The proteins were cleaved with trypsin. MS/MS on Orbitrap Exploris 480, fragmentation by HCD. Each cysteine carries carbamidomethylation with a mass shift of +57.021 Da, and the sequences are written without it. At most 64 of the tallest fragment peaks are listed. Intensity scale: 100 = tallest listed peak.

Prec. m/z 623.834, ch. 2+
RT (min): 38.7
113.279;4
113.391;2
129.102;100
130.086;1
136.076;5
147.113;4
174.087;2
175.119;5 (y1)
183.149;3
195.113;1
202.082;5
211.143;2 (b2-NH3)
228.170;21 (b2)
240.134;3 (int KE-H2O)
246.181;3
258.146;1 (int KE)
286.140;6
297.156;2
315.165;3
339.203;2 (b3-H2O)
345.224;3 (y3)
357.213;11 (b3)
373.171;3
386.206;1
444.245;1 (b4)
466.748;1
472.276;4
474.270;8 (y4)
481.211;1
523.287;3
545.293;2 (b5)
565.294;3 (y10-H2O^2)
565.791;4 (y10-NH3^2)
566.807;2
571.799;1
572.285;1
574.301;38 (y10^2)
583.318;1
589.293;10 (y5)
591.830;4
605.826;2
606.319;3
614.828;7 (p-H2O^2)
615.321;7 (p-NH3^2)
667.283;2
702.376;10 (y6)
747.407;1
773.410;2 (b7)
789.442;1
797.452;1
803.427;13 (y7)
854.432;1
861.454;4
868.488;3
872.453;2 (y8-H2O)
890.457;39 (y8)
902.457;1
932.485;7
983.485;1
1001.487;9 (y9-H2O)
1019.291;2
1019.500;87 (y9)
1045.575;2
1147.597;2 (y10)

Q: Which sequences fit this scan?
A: VKESTIDEAVR [confident, 99%]
Likely co-fragmented peptide: NSLANM(+15.99)KPEVK/2 at m/z 623.83, with y1 147.113, b2 202.082, y2 246.181, b3 315.165, b4 386.206, y4 472.276, y6 747.407, y7 861.454, y8 932.485, y9 1045.575